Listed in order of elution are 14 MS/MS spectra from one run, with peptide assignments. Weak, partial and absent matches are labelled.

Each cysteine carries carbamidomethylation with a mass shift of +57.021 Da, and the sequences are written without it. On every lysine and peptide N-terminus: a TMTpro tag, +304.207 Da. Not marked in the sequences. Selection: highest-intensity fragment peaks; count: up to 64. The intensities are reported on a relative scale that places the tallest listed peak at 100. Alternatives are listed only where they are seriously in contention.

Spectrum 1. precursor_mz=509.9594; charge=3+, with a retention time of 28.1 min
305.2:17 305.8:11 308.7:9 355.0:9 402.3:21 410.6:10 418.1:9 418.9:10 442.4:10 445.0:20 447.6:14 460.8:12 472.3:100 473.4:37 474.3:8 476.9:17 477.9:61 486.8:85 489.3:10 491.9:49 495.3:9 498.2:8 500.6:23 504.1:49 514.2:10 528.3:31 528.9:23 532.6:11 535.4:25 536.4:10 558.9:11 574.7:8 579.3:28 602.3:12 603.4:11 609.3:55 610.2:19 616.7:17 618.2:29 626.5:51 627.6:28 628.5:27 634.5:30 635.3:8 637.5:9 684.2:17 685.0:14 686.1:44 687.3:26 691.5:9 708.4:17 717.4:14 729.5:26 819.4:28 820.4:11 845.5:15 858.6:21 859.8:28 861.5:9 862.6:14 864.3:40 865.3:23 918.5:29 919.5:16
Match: ETVGQVHPLSR selected as M+1 (prob. 99%)
Modified residues: only the fixed ones
Monoisotopic mass: 1525.8537 Da
Matched intensity: 28%
Species: Homo sapiens
Fragment ions: 472.3 [y4], 609.3 [y5], 473.4 [y4 isotope], 528.3 [b7 2+], 634.5 [b3], 918.5 [b6], 819.4 [b5], 610.2 [y5 isotope], 708.4 [y6], 305.2 [y5 2+], 919.5 [b6 isotope], 820.4 [b5 isotope], 418.9 [y7 2+], 691.5 [b4], 635.3 [b3 isotope]

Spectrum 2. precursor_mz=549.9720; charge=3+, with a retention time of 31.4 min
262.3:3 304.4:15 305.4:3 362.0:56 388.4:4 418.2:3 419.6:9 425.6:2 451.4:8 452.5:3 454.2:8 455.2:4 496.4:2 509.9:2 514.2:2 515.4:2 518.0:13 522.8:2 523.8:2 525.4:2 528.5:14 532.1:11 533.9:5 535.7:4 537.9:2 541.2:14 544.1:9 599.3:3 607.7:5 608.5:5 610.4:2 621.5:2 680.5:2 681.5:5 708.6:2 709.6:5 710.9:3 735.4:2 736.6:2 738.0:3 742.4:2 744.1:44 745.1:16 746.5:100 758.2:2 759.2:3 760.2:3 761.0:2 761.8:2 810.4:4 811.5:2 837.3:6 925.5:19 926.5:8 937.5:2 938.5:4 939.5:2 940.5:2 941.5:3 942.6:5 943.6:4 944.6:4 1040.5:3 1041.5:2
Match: TGFAEDDRK selected as M+1 (prob. 99%)
Modified residues: only the fixed ones
Monoisotopic mass: 1645.8921 Da
Matched intensity: 31%
Species: Homo sapiens
Fragment ions: 362.0 [y3 2+], 925.5 [b6], 304.4 [y2 2+], 419.6 [y4 2+], 544.1 [precursor-H2O 3+], 454.2 [b6-H2O 2+], 451.4 [y1], 926.5 [b6 isotope], 681.5 [b4], 810.4 [b5], 1040.5 [b7], 452.5 [y1 isotope], 610.4 [b3], 811.5 [b5 isotope], 1041.5 [b7 isotope]

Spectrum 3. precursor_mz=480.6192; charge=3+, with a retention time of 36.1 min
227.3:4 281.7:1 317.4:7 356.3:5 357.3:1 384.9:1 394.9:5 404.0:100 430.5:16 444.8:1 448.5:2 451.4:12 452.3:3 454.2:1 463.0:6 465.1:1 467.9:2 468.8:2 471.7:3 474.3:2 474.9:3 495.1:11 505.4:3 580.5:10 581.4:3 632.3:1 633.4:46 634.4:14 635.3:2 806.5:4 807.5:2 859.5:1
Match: SIQPEEK selected as M+1 (prob. 98%)
Modified residues: only the fixed ones
Monoisotopic mass: 1437.8324 Da
Matched intensity: 84%
Species: Homo sapiens
Fragment ions: 404.0 [y4 2+], 633.4 [b3], 430.5 [b5 2+], 634.4 [b3 isotope], 451.4 [y1], 495.1 [b6 2+], 580.5 [y2], 394.9 [y4-H2O 2+], 806.5 [y4], 452.3 [y1 isotope], 505.4 [b2], 581.4 [y2 isotope], 474.3 [precursor-H2O 3+], 807.5 [y4 isotope], 859.5 [b5]

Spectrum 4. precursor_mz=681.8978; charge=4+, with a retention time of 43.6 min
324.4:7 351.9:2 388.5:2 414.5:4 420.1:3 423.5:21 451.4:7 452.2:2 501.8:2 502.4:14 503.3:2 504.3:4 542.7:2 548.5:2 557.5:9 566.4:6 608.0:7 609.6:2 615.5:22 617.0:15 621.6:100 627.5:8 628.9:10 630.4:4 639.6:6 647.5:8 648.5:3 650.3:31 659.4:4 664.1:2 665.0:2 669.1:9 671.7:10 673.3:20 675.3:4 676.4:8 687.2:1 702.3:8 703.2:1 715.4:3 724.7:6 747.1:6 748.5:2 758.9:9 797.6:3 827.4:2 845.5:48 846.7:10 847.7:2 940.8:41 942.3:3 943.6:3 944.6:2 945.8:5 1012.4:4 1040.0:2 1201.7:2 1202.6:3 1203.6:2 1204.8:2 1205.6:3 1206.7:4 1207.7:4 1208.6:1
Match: AQPTPSSSATQSKPTPVK (prob. 99%)
Modified residues: only the fixed ones
Monoisotopic mass: 2723.5639 Da
Matched intensity: 38%
Species: Homo sapiens
Fragment ions: 845.5 [y5], 940.8 [b13 2+], 423.5 [y5 2+], 617.0 [b10 2+], 846.7 [y5 isotope], 671.7 [b11-H2O 2+], 557.5 [b9-H2O 2+], 669.1 [y14-H2O 3+], 647.5 [y3], 702.3 [b4], 451.4 [y1], 566.4 [b9 2+], 1012.4 [y14 2+], 504.3 [b2], 797.6 [y9 2+], 648.5 [y3 isotope], 748.5 [y4], 452.2 [y1 isotope], 703.2 [b4 isotope]

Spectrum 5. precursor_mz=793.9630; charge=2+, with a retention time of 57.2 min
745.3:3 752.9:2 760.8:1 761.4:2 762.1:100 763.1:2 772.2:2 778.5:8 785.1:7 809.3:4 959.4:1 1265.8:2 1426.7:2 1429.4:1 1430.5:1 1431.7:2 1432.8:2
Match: PLLSNASATPVGR (prob. 60%); other (prob. 40%)
Fragment ions: 785.1 [precursor-H2O 2+]

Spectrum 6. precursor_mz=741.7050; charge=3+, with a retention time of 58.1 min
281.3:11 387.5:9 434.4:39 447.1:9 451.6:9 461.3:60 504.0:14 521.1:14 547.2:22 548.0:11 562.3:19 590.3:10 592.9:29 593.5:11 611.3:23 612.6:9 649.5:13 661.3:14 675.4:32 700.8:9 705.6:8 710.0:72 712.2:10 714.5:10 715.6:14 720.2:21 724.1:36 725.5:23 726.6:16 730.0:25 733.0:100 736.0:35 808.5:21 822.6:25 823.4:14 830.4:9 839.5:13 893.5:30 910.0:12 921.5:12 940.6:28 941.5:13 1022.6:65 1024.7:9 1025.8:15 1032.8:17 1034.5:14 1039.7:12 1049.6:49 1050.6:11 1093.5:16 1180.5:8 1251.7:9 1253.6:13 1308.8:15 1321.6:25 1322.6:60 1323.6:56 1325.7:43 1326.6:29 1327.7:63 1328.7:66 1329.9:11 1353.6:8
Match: TDGASSSNCVTDISHLVR (prob. 99%)
Modified residues: only the fixed ones
Monoisotopic mass: 2222.0922 Da
Matched intensity: 11%
Species: Homo sapiens
Fragment ions: 724.1 [y6], 592.9 [b9 2+], 940.6 [y8], 611.3 [y5], 521.1 [b2], 941.5 [y8 isotope], 839.5 [y7], 700.8 [y12 2+], 1024.7 [b17 2+]

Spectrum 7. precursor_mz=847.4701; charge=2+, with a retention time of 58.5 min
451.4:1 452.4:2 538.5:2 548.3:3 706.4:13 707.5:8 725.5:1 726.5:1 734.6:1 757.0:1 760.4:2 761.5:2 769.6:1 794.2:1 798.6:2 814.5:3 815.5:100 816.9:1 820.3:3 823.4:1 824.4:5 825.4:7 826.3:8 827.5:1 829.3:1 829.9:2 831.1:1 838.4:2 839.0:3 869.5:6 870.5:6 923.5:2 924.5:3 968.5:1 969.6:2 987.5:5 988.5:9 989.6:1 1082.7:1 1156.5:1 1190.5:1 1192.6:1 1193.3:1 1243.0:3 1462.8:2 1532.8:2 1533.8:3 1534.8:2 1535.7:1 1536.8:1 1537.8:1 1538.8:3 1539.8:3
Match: M[+15.9949]CLVYPASK selected as M+1 (prob. 99%)
Modified residues: oxidation on M1
Monoisotopic mass: 1691.9236 Da
Matched intensity: 16%
Species: Homo sapiens
Fragment ions: 706.4 [y4], 707.5 [y4 isotope], 869.5 [y5], 824.4 [b4], 987.5 [b5], 538.5 [y2]

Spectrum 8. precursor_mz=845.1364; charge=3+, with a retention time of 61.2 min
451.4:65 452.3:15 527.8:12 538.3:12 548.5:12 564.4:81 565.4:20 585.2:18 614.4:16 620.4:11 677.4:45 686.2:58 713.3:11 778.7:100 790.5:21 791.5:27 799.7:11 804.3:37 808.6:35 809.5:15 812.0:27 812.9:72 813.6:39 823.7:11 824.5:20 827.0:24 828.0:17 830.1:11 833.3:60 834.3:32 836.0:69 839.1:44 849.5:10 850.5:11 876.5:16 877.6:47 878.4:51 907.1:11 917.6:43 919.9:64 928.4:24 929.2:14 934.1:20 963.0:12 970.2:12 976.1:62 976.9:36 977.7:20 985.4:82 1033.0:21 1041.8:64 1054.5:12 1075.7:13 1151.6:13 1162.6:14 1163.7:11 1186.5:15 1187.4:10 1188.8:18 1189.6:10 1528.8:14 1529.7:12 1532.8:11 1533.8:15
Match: EGEIAIHNSDGQQATILK selected as M+1 (prob. 98%)
Modified residues: only the fixed ones
Monoisotopic mass: 2531.3841 Da
Matched intensity: 47%
Species: Homo sapiens
Fragment ions: 778.7 [b12 2+ or y4], 985.4 [b16 2+], 564.4 [y2], 451.4 [y1], 1041.8 [b17 2+], 976.1 [b16-H2O 2+], 686.2 [b10 2+], 677.4 [y3], 839.1 [precursor-H2O 3+], 917.6 [b6], 804.3 [b5], 808.6 [y12 2+], 928.4 [b15 2+], 565.4 [y2 isotope], 452.3 [y1 isotope], 1162.6 [y8], 1151.6 [b8-NH3], 527.8 [b7 2+], 1054.5 [b7], 1163.7 [y8 isotope], 799.7 [y12-H2O 2+], 620.4 [b3], 849.5 [y5]

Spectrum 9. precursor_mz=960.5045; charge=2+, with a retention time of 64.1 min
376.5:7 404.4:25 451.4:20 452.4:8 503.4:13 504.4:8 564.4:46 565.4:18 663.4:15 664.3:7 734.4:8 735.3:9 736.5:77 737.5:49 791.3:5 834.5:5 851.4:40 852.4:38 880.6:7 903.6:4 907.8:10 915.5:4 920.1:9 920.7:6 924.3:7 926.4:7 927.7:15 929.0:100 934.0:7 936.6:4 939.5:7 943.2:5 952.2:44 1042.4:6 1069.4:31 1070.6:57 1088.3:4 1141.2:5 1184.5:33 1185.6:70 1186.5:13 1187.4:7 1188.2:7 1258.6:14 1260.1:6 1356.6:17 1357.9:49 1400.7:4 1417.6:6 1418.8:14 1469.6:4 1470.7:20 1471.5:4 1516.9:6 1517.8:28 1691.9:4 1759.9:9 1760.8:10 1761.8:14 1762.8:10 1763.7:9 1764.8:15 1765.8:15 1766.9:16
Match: VVCAGYDN[+0.9840]GDIK (prob. 99%)
Modified residues: deamidation on N8
Monoisotopic mass: 1918.9956 Da
Matched intensity: 36%
Species: Homo sapiens
Fragment ions: 736.5 [y4], 564.4 [y2], 851.4 [y5], 1184.5 [b8], 1069.4 [b7], 404.4 [b1], 451.4 [y1], 565.4 [y2 isotope], 1356.6 [b10], 663.4 [b3], 503.4 [b2], 452.4 [y1 isotope], 734.4 [b4], 926.4 [a6], 376.5 [a1], 664.3 [b3 isotope], 1417.6 [y10], 1516.9 [y11], 834.5 [y5-NH3], 791.3 [b5], 1400.7 [y10-NH3], 1469.6 [b11], 936.6 [b6-H2O]

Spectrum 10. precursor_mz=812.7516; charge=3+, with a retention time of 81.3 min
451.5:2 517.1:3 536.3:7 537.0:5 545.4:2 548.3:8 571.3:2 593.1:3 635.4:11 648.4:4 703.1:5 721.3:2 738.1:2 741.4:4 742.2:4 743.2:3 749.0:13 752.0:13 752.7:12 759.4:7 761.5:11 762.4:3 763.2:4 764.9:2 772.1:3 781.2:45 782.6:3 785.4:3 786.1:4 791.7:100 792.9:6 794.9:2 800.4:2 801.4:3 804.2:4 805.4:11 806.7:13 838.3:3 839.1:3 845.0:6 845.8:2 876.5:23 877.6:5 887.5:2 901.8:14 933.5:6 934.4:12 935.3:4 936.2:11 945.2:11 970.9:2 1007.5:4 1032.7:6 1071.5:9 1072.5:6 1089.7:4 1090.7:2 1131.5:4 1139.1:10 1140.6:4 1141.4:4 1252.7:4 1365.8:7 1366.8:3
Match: ETLLN[+0.9840]GVGYLHEGLSPM[+15.9949]ER (prob. 98%)
Modified residues: deamidation on N5 and oxidation on M17
Monoisotopic mass: 2435.2327 Da
Matched intensity: 54%
Species: Homo sapiens
Fragment ions: 781.2 [y14 2+], 876.5 [b5], 901.8 [b14 2+], 752.0 [b11 2+], 806.7 [precursor-H2O 3+], 934.4 [y8], 752.7 [y13 2+], 945.2 [b15 2+], 761.5 [b4], 936.2 [b15-H2O 2+], 805.4 [y7], 635.4 [y5], 1071.5 [y9], 548.3 [y4], 536.3 [y9 2+], 1365.8 [b10], 845.0 [b13 2+], 1072.5 [y9 isotope], 1032.7 [b7], 933.5 [b6], 877.6 [b5 isotope], 1252.7 [b9], 1089.7 [b8], 648.4 [b3], 935.3 [y8 isotope], 1131.5 [b18 2+], 762.4 [b4 isotope], 1366.8 [b10 isotope], 1090.7 [b8 isotope]

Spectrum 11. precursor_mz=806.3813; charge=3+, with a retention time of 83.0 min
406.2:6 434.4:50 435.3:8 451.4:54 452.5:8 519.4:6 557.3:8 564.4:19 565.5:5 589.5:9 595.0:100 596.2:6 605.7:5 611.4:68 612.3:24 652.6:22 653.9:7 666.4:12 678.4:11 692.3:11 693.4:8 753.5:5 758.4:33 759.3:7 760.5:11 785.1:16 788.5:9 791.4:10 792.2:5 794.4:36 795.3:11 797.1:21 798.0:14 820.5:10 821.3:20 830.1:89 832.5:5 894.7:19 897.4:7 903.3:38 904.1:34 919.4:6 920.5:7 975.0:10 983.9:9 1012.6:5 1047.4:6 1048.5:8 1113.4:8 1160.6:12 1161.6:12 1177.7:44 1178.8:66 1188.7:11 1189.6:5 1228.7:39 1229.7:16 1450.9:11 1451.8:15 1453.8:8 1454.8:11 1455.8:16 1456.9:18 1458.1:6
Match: DVFSGSDTDPDM[+15.9949]AFCK selected as M+1 (prob. 98%)
Modified residues: oxidation on M12
Monoisotopic mass: 2415.1220 Da
Matched intensity: 58%
Species: Homo sapiens
Fragment ions: 595.0 [y7 2+], 830.1 [b13 2+], 611.4 [y2], 451.4 [y1], 434.4 [y1-NH3], 1228.7 [b9], 903.3 [b14 2+], 794.4 [b12 2+], 758.4 [y3], 612.3 [y2 isotope], 652.6 [y8 2+], 894.7 [b14-H2O 2+], 1229.7 [b9 isotope], 666.4 [b3], 760.5 [y10 2+], 1188.7 [y7], 557.3 [b8 2+], 435.3 [y1-NH3 isotope], 1113.4 [b8], 452.5 [y1 isotope], 897.4 [b6], 759.3 [y3 isotope], 519.4 [b2], 1189.6 [y7 isotope], 753.5 [b4], 605.7 [b9-H2O 2+], 1012.6 [b7], 832.5 [y12 2+]

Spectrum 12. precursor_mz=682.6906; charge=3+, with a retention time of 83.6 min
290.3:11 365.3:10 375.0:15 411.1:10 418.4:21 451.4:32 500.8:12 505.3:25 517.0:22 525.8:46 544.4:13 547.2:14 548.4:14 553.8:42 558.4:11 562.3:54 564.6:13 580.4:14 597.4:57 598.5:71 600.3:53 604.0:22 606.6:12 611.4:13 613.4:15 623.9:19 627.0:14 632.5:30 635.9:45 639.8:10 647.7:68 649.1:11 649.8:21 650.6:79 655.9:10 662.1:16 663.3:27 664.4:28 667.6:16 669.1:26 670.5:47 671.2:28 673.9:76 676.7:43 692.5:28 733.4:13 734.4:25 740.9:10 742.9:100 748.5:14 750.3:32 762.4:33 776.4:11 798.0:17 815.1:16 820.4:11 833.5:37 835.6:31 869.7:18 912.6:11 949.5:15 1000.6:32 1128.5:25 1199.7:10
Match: ANLFAQTYGLTGSQDR (prob. 99%)
Modified residues: only the fixed ones
Monoisotopic mass: 2045.0503 Da
Matched intensity: 36%
Species: Homo sapiens
Fragment ions: 742.9 [b11 2+], 598.5 [b8-H2O 2+], 562.3 [y5], 635.9 [b9 2+], 676.7 [precursor-H2O 3+], 833.5 [y8], 762.4 [b12-H2O 2+], 750.3 [b4], 692.5 [b10 2+], 663.3 [y6], 505.3 [y4], 418.4 [y3], 815.1 [b13 2+], 613.4 [y11 2+], 949.5 [b6], 627.0 [b9-H2O 2+], 733.4 [b4-NH3], 776.4 [y7], 649.1 [y12 2+], 290.3 [y2]

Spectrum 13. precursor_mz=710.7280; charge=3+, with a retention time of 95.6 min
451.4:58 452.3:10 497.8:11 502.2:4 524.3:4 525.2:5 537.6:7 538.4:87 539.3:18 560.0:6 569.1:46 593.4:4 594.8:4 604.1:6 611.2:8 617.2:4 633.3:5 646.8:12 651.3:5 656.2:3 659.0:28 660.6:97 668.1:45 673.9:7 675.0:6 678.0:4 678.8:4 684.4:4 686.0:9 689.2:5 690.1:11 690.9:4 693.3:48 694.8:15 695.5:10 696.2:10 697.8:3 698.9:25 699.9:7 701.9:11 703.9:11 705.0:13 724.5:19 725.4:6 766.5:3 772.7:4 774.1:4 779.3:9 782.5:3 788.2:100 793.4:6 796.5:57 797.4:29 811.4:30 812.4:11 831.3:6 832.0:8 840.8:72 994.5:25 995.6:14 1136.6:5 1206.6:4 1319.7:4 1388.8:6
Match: IASGYPTPDISWSK (prob. 99%)
Modified residues: only the fixed ones
Monoisotopic mass: 2129.1654 Da
Matched intensity: 74%
Species: Homo sapiens
Fragment ions: 788.2 [b12-H2O 2+], 660.6 [b10 2+], 538.4 [y2], 840.8 [b13 2+], 451.4 [y1], 796.5 [b5], 569.1 [y7 2+], 668.1 [y9 2+], 811.4 [y4], 797.4 [b5 isotope], 659.0 [y9-H2O 2+], 994.5 [b7], 724.5 [y3], 539.3 [y2 isotope], 995.6 [b7 isotope], 705.0 [precursor-H2O 3+], 703.9 [b11 2+], 812.4 [y4 isotope], 497.8 [b7 2+], 452.3 [y1 isotope], 1388.8 [b11-H2O], 793.4 [y4-H2O], 725.4 [y3 isotope], 1136.6 [y7], 651.3 [b10-H2O 2+], 633.3 [b4], 594.8 [b9-H2O 2+], 1319.7 [b10], 1206.6 [b9]

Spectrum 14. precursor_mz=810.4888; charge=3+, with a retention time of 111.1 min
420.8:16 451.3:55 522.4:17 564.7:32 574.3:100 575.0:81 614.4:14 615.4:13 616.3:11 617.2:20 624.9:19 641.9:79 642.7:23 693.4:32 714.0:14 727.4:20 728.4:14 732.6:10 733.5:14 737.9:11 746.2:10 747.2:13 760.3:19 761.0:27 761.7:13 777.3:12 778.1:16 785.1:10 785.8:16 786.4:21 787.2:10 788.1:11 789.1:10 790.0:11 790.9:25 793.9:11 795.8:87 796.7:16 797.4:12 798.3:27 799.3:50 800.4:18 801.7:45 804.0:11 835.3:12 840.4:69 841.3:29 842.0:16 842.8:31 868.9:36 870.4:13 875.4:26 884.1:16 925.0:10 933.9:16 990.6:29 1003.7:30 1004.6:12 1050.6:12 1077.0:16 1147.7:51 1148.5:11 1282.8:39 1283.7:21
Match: PVILLPEDTPPFLELK (prob. 99%)
Modified residues: only the fixed ones
Monoisotopic mass: 2428.4478 Da
Matched intensity: 44%
Species: Homo sapiens
Fragment ions: 574.3 [y7 2+], 795.8 [y11 2+], 641.9 [b9 2+], 840.4 [b5], 451.3 [y1], 1147.7 [y7], 1282.8 [b9], 868.9 [b13 2+], 693.4 [y3], 841.3 [b5 isotope], 1283.7 [b9 isotope], 727.4 [b4], 624.9 [y8 2+], 933.9 [b14 2+], 614.4 [b3], 747.2 [y10 2+], 1050.6 [y6], 1148.5 [y7 isotope]

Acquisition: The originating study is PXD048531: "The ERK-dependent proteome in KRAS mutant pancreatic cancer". Species: Homo sapiens. Sample details: material: cultured cells; health: pancreatic ductal adenocarcinoma (KRAS mutant); extract: total peptides (global proteome); multiplexed conditions: SCH772984 1 uM vs vehicle (DMSO), 1 h and 24 h; fraction: 16. Proteolysis: trypsin. Instrument: Orbitrap Fusion Lumos (fragmentation by CID). Fragment tolerance: 0.5 m/z.